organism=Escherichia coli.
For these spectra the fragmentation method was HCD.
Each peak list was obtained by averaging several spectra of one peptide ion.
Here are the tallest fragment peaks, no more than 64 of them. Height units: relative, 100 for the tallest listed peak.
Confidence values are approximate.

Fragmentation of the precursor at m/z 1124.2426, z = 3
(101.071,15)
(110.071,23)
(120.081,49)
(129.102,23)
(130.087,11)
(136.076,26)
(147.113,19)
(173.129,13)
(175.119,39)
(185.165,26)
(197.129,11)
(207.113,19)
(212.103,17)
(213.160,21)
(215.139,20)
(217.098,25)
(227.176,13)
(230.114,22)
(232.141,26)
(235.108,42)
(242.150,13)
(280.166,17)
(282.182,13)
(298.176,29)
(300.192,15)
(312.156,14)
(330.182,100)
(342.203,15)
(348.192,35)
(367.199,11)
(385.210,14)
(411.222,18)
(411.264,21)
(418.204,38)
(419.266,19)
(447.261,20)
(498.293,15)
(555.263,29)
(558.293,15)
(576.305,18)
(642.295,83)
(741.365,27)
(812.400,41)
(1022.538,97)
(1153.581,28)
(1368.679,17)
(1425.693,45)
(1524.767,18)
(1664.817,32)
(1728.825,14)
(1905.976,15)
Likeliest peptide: FSLVEVTQSPSLLLQGM[+15.9949]VGSQMPIAVSHGEGR (prob. 99%)
Calculated monoisotopic mass: 3369.7061 Da
Explained intensity: 87%
Protein match: Phosphoribosylformylglycinamidine synthase (purL, P15254)
Protein's organism: Escherichia coli
Residues the ladder does not order: F1-S2, V6-Q15, G16-M17, S20-Q21, P23-I24, G29-E30
Assigned peaks: imm(Q) = 101.071 | imm(H) = 110.071 | imm(F) = 120.081 | y1 = 175.119 | internal-LV-CO = 185.165 | a2 = 207.113 | internal-TQ-H2O = 212.103 | internal-LV = 213.160 | b2-H2O = 217.098 | internal-LL = 227.176 | internal-TQ = 230.114 | y2 = 232.141 | b2 = 235.108 | internal-LQ = 242.150 | internal-PSL-H2O = 280.166 | internal-PIA = 282.182 | internal-PSL = 298.176 | internal-SLV = 300.192 | b3-H2O = 330.182 | internal-LVE = 342.203 | b3 = 348.192 | internal-SPSL = 385.210 | internal-PSLL = 411.264 | y4 = 418.204 | a4 = 419.266 | b4 = 447.261 | y5 = 555.263 | b5-H2O = 558.293 | b5 = 576.305 | y6 = 642.295 | y7 = 741.365 | y8 = 812.400 | y10 = 1022.538 | y11 = 1153.581 | y13 = 1368.679 | y14 = 1425.693 | y15 = 1524.767 | y17-CH4SO = 1664.817 | y17 = 1728.825 | y19-CH4SO = 1905.976